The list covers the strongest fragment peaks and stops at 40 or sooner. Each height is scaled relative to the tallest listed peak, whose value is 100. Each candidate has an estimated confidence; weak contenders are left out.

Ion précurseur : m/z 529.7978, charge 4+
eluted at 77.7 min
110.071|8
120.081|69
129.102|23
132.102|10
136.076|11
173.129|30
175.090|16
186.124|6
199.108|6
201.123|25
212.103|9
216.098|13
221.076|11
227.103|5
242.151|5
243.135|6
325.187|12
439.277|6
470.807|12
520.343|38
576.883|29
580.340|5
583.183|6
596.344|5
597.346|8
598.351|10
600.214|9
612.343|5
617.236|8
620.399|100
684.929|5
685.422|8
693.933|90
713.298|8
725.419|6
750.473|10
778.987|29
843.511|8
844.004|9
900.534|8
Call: MANNEGLFSLVARKLSRPL, probability 0.99
PTMs: none
Chemical formula: C93H158N28O26S
Calculated monoisotopic mass: 2115.1623 Da
Mass error: -0.1 ppm
Explained intensity: 74%
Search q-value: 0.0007
Protein match: Nicotinamide N-methyltransferase (NNMT, P40261)
Residues: 246-264
Observed mass: 2115.162 Da
Order taken from the database: M1-N3, A12-P18
Ion assignments: 120.08 imm(F), 132.10 y1, 173.13 int SL-CO, 175.09 a2, 201.12 int SL, 470.81 y8²⁺, 520.34 y9²⁺, 576.88 y10²⁺, 600.21 b6-NH3, 617.24 b6, 620.40 y11²⁺, 684.93 y12-H2O²⁺, 685.42 y12-NH3²⁺, 693.93 y12²⁺, 713.30 b7-NH3, 750.47 y13²⁺, 778.99 y14²⁺, 843.51 y15²⁺, 900.53 y16²⁺

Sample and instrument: The study's record names Escherichia coli and Homo sapiens. Conditions of this sample: strain: A549; material: cells. No protease was used to prepare these peptides. Setup: Orbitrap Exploris 480, HCD.